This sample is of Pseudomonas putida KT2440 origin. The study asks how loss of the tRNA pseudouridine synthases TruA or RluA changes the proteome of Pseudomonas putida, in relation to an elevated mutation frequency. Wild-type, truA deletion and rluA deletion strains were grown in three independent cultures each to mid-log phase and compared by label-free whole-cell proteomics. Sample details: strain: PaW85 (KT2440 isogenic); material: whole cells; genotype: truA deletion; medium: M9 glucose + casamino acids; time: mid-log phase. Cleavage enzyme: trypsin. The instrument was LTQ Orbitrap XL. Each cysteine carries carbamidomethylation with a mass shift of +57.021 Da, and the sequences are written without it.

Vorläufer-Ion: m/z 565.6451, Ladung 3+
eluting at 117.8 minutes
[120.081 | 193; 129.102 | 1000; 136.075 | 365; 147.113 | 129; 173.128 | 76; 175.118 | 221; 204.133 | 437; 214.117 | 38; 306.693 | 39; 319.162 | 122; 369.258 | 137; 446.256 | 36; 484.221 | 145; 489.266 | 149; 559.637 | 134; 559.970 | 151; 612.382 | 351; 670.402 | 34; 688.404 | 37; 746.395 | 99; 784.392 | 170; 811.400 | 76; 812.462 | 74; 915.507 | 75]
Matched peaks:
b2-NH3²⁺ 120.081
y1-H2O 129.102
Imm-Y 136.075
y1 147.113
y2 204.133
y3 319.162
b3 369.258
y5 489.266
precursor-H2O³⁺ 559.637
precursor-NH3³⁺ 559.970
b6 670.402
b14²⁺ 746.395
b9 915.507
Proposed peptides:
- VRIPFGSGTYKGLN(+0.98)GK 0.90
Precursor error: -1.0 ppm; Share of listed intensity explained: 71%; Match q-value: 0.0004; Taxon: Pseudomonas putida